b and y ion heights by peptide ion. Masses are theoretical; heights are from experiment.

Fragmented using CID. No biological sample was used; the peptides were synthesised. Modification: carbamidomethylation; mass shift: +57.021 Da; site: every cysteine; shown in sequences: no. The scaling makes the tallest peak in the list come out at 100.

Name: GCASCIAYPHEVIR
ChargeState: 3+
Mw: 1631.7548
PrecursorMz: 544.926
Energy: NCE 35
mz: [175.1190, 194.1394, 218.0594, 288.2030, 289.0965, 327.1901, 375.7165, 376.1285, 387.2714, 492.7667, 516.3140, 536.1592, 559.2313, 629.3240, 649.2432, 653.3729, 672.8401, 673.2868, 708.3586, 720.2803, 729.8289, 750.4257, 788.3740, 883.3437, 913.4890, 980.3964, 984.5261, 1097.6102, 1257.6409]
intensity: [1.3, 0.1, 8.4, 0.8, 4.8, 11.6, 8.9, 8.9, 0.7, 6.7, 2.1, 4.3, 0.4, 13.3, 2.2, 0.7, 52.6, 52.6, 100.0, 16.3, 1.9, 5.1, 2.0, 1.2, 1.8, 0.1, 1.2, 0.2, 0.1]
ann: ["y1+", "y3++", "b2+", "y2+", "b3+", "y5++", "y6++", "b4+", "y3+", "y8++", "y4+", "b5+", "b10++", "y10++", "b6+", "y5+", "y11++", "b12++", "y12++", "b7+", "b13++", "y6+", "y13++", "b8+", "y7+", "b9+", "y8+", "y9+", "y10+"]

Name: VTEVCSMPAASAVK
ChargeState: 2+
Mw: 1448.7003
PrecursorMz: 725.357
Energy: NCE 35
mz: [246.1812, 317.2183, 330.1660, 404.2504, 429.2344, 431.2286, 475.2875, 511.2439, 546.3246, 589.2650, 625.2994, 643.3774, 675.8232, 774.4178, 807.3375, 861.4499, 904.3903, 975.4274, 1021.4805, 1046.4645, 1120.5490, 1133.4966, 1204.5337, 1249.5916, 1303.6021]
intensity: [1.1, 3.3, 12.0, 11.9, 19.4, 0.2, 4.3, 4.4, 1.3, 16.5, 13.7, 93.3, 15.6, 26.9, 27.4, 57.5, 0.9, 3.9, 100.0, 7.2, 24.5, 1.8, 3.5, 7.5, 6.8]
ann: ["y2+", "y3+", "b3+", "y4+", "b4+", "y9++", "y5+", "y10++", "y6+", "b5+", "y12++", "y7+", "y13++", "y8+", "b7+", "y9+", "b8+", "b9+", "y10+", "b10+", "y11+", "b11+", "b12+", "y12+", "b13+"]

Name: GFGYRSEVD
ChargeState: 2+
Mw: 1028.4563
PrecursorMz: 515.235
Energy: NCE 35
mz: [205.0972, 233.1132, 262.1186, 303.1481, 334.6612, 362.1558, 384.6798, 399.1825, 413.1905, 448.7167, 449.1878, 486.7247, 581.2831, 605.2889, 668.3151, 768.3522, 797.3577, 825.3737, 896.4261]
intensity: [10.0, 10.8, 2.7, 0.1, 0.1, 0.6, 0.4, 2.1, 9.5, 100.0, 100.0, 3.7, 7.1, 7.0, 1.7, 5.5, 24.9, 42.2, 27.9]
ann: ["b2+", "y2+", "b3+", "y5++", "b6++", "y3+", "y6++", "b7++", "y7++", "b8++", "y4+", "y8++", "b5+", "y5+", "b6+", "y6+", "b7+", "y7+", "b8+"]

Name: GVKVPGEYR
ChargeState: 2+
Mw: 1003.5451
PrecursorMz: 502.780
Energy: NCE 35
mz: [157.0972, 175.1190, 192.6339, 241.1603, 285.1921, 311.1532, 334.1923, 338.1823, 360.6874, 384.2605, 424.7349, 467.2249, 474.2691, 481.3133, 524.2463, 538.3348, 621.2991, 667.3774, 720.3675, 830.4407, 848.4625]
intensity: [0.5, 2.0, 0.1, 0.1, 6.4, 1.4, 0.1, 3.5, 0.7, 53.1, 17.6, 1.0, 1.2, 3.5, 1.6, 0.1, 100.0, 1.6, 19.9, 1.0, 2.3]
ann: ["b2+", "y1+", "b4++", "b5++", "b3+", "y5++", "b7++", "y2+", "y6++", "b4+", "y7++", "y3+", "y8++", "b5+", "y4+", "b6+", "y5+", "b7+", "y6+", "b8+", "y7+"]

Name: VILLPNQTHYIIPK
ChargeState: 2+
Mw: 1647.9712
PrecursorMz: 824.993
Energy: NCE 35
mz: [244.1656, 326.2438, 357.2496, 436.2554, 439.3279, 470.3337, 500.2847, 508.7980, 536.3807, 557.3062, 590.3297, 633.3970, 646.8717, 650.4236, 662.3746, 703.4138, 718.9166, 770.4559, 775.4587, 778.4822, 871.5036, 879.5298, 999.5622, 1016.5887, 1113.6051, 1179.6521, 1210.6578, 1292.7361, 1323.7419, 1405.8202, 1436.8260, 1502.8729, 1549.9100]
intensity: [7.3, 19.2, 5.2, 0.1, 7.0, 1.9, 0.1, 0.2, 0.5, 1.1, 1.5, 5.1, 1.0, 0.3, 20.5, 1.2, 16.8, 3.8, 1.7, 1.2, 3.5, 1.0, 2.7, 3.8, 3.0, 3.3, 100.0, 13.3, 7.6, 40.8, 3.5, 0.1, 0.1]
ann: ["y2+", "b3+", "y3+", "y7++", "b4+", "y4+", "y8++", "b9++", "b5+", "y9++", "b10++", "y5+", "b11++", "b6+", "y11++", "b12++", "y12++", "y6+", "y13++", "b7+", "y7+", "b8+", "y8+", "b9+", "y9+", "b10+", "y10+", "b11+", "y11+", "b12+", "y12+", "b13+", "y13+"]

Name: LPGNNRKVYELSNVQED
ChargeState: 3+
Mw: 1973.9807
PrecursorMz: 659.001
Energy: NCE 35
mz: [211.1441, 263.0874, 268.1656, 382.2085, 391.1460, 440.2616, 490.2144, 496.2514, 521.7933, 586.3146, 604.2573, 642.8566, 652.3525, 662.3250, 686.3726, 691.2893, 740.3755, 743.3940, 780.4475, 792.9283, 797.3970, 804.3734, 854.4185, 856.9576, 879.5159, 882.9292, 921.4789, 931.4556, 933.4160, 1042.5792, 1096.4794, 1171.6218, 1195.5477, 1284.7059, 1371.7379]
intensity: [0.6, 7.2, 1.2, 1.0, 4.2, 2.0, 2.1, 10.0, 1.7, 4.2, 2.6, 13.8, 0.5, 0.4, 7.5, 2.3, 1.5, 28.2, 1.4, 100.0, 1.1, 1.9, 1.2, 92.7, 1.5, 2.0, 25.2, 4.4, 0.8, 0.3, 0.4, 0.6, 0.1, 0.2, 0.1]
ann: ["b2+", "y2+", "b3+", "b4+", "y3+", "b8++", "y4+", "b5+", "b9++", "b10++", "y5+", "b11++", "b6+", "y11++", "b12++", "y6+", "y12++", "b13++", "b7+", "b14++", "y13++", "y7+", "y14++", "b15++", "b8+", "y15++", "b16++", "y16++", "y8+", "b9+", "y9+", "b10+", "y10+", "b11+", "b12+"]

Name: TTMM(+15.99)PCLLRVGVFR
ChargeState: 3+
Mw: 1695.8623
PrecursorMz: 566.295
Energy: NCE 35
mz: [175.1190, 203.1026, 211.1315, 239.6423, 289.1765, 322.1874, 334.1431, 367.2270, 421.2558, 423.7690, 478.2773, 480.3111, 481.1785, 560.3264, 560.7692, 577.3456, 578.2313, 608.8528, 610.3034, 638.8141, 682.3705, 688.3484, 733.4468, 738.2619, 747.8907, 761.8826, 798.4146, 846.5308, 851.3460, 959.6149, 964.4301, 1120.5311]
intensity: [3.2, 5.5, 0.7, 0.1, 0.6, 0.3, 2.0, 1.7, 1.7, 2.3, 1.9, 2.3, 13.3, 9.9, 9.9, 1.0, 0.7, 99.2, 20.1, 0.9, 42.6, 0.7, 0.8, 0.3, 100.0, 1.5, 4.5, 0.4, 0.6, 0.1, 0.3, 0.1]
ann: ["y1+", "b2+", "y3++", "y4++", "y5++", "y2+", "b3+", "y6++", "y3+", "y7++", "y4+", "y8++", "b4+", "y9++", "b9++", "y5+", "b5+", "y10++", "b10++", "b11++", "y11++", "b12++", "y6+", "b6+", "y12++", "b13++", "y13++", "y7+", "b7+", "y8+", "b8+", "b9+"]

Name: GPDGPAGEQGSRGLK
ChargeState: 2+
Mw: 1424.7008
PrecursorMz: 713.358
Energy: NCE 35
mz: [260.1969, 270.1085, 317.2183, 327.1299, 373.2194, 424.1827, 466.2514, 473.3195, 495.2198, 550.2964, 552.2413, 555.2521, 560.3515, 578.8071, 583.7629, 617.3729, 636.3206, 640.3049, 681.2839, 684.8469, 745.4315, 809.3424, 866.3639, 874.4741, 931.4955, 953.3959, 1002.5327, 1099.5854, 1109.4971, 1156.6069, 1166.5184, 1271.6339, 1279.6025]
intensity: [0.2, 1.0, 1.3, 0.9, 0.1, 0.4, 1.2, 0.9, 1.5, 6.2, 0.5, 0.5, 1.8, 100.0, 0.5, 6.1, 12.2, 3.3, 2.5, 2.3, 6.0, 1.0, 0.3, 2.8, 7.2, 0.6, 1.8, 2.6, 1.4, 1.6, 0.4, 1.1, 1.8]
ann: ["y2+", "b3+", "y3+", "b4+", "y7++", "b5+", "y9++", "y4+", "b6+", "y11++", "b7+", "b12++", "y5+", "y12++", "b13++", "y6+", "y13++", "b14++", "b8+", "y14++", "y7+", "b9+", "b10+", "y8+", "y9+", "b11+", "y10+", "y11+", "b12+", "y12+", "b13+", "y13+", "b14+"]

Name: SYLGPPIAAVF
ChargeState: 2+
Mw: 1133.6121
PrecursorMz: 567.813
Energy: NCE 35
mz: [166.0863, 251.1026, 265.1547, 364.1867, 407.2289, 421.2082, 518.2609, 520.3130, 615.3137, 617.3657, 714.4185, 728.3978, 771.4399, 799.4349, 870.4720, 884.5240, 969.5404]
intensity: [28.8, 20.8, 14.1, 38.7, 22.8, 20.9, 36.1, 31.2, 3.5, 9.7, 18.1, 35.3, 74.6, 14.8, 40.2, 1.8, 100.0]
ann: ["y1+", "b2+", "y2+", "b3+", "y4+", "b4+", "b5+", "y5+", "b6+", "y6+", "y7+", "b7+", "y8+", "b8+", "b9+", "y9+", "b10+"]

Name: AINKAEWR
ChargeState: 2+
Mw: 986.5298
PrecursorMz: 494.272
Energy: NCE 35
mz: [175.1190, 185.1284, 214.1368, 281.1426, 299.1714, 314.1767, 345.1901, 361.1983, 402.2116, 407.2163, 427.2664, 458.7536, 490.2408, 498.3035, 561.2780, 627.3461, 689.3729, 803.4158, 813.4254, 916.4999]
intensity: [10.8, 12.4, 1.0, 1.5, 9.0, 2.0, 3.8, 100.0, 99.3, 5.6, 13.9, 18.3, 5.7, 2.3, 76.4, 56.9, 25.4, 43.9, 8.0, 0.4]
ann: ["y1+", "b2+", "b4++", "y4++", "b3+", "b6++", "y5++", "y2+", "y6++", "b7++", "b4+", "y7++", "y3+", "b5+", "y4+", "b6+", "y5+", "y6+", "b7+", "y7+"]

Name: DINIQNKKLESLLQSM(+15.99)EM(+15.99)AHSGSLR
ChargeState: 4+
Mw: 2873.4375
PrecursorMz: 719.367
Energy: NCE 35
mz: [219.4540, 229.1183, 243.1330, 260.1479, 288.2030, 292.1448, 328.6774, 335.1590, 343.1612, 356.5451, 364.1959, 375.2350, 384.1708, 399.5593, 413.1815, 428.5700, 432.2565, 437.7136, 456.2453, 466.2647, 477.7720, 493.5624, 502.2349, 519.2885, 531.2571, 534.3140, 546.6456, 560.2678, 575.6562, 575.7526, 584.3038, 598.8353, 603.2820, 619.2686, 624.6680, 640.9766, 642.3513, 656.3475, 667.6823, 683.2979, 683.6750, 698.8934, 726.3733, 727.3846, 739.8400, 740.3730, 755.4354, 764.3876, 786.0594, 796.3820, 807.0738, 815.0701, 819.4647, 826.4418, 839.8980, 844.7685, 863.0879, 874.4200, 882.7828, 900.7825, 904.4193, 920.4775, 936.4984, 954.5367, 960.9613, 1001.0197, 1003.4626, 1067.6207, 1074.5374, 1110.0559, 1150.4979, 1178.5854, 1196.6633, 1237.5300, 1250.6122, 1266.6490, 1283.6954, 1323.6705, 1350.6702, 1365.5885, 1396.7794, 1478.6726, 1509.8635]
intensity: [0.8, 11.3, 2.5, 1.1, 4.3, 1.6, 7.9, 1.3, 37.4, 6.1, 4.5, 5.3, 1.9, 2.9, 4.4, 14.1, 16.1, 9.8, 20.2, 2.4, 6.9, 5.9, 12.1, 36.9, 2.5, 18.8, 4.7, 4.7, 16.9, 16.9, 7.9, 18.9, 6.7, 55.8, 10.0, 13.1, 81.9, 42.9, 19.9, 50.8, 45.0, 100.0, 7.5, 23.2, 89.6, 89.6, 40.8, 37.7, 24.5, 36.3, 21.6, 9.8, 31.6, 12.1, 44.2, 71.1, 15.9, 17.9, 62.3, 70.1, 44.3, 12.9, 11.7, 10.3, 25.0, 12.1, 7.8, 4.2, 3.1, 4.8, 3.3, 2.1, 4.7, 6.3, 0.4, 2.0, 2.6, 0.2, 1.2, 0.7, 0.9, 0.2, 0.7]
ann: ["y6+++", "b2+", "y7+++", "y5++", "y2+", "y8+++", "y6++", "y9+++", "b3+", "b9+++", "y7++", "y3+", "y10+++", "b10+++", "y11+++", "b11+++", "y4+", "y8++", "b4+", "b12+++", "b8++", "y13+++", "y9++", "y5+", "y14+++", "b9++", "b14+++", "y15+++", "b15+++", "y10++", "b5+", "b10++", "y16+++", "y11++", "b16+++", "y17+++", "b11++", "y6+", "b17+++", "y12++", "y18+++", "b12++", "y19+++", "y7+", "y13++", "b19+++", "b13++", "y20+++", "b20+++", "y14++", "y21+++", "b21+++", "b14++", "b7+", "y15++", "y22+++", "b23+++", "y8+", "y23+++", "b24+++", "y16++", "y24+++", "b16++", "b8+", "y17++", "b17++", "y9+", "b9+", "b18++", "b19++", "y10+", "b20++", "b10+", "y11+", "b22++", "y22++", "b11+", "y23++", "b24++", "y12+", "b12+", "y13+", "b13+"]

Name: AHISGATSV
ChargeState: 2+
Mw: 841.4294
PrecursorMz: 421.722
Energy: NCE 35
mz: [118.0863, 205.1133, 205.1183, 209.1033, 306.1660, 319.6665, 322.1874, 363.1825, 377.2031, 386.2034, 409.2194, 434.2245, 466.2408, 521.2566, 537.2780, 634.3406, 638.3256, 725.3577]
intensity: [0.1, 62.7, 62.7, 3.1, 21.5, 1.7, 5.8, 38.3, 1.7, 0.5, 4.6, 2.6, 2.2, 5.4, 31.9, 2.4, 100.0, 67.9]
ann: ["y1+", "b4++", "y2+", "b2+", "y3+", "b7++", "b3+", "b8++", "y4+", "y8++", "b4+", "y5+", "b5+", "y6+", "b6+", "y7+", "b7+", "b8+"]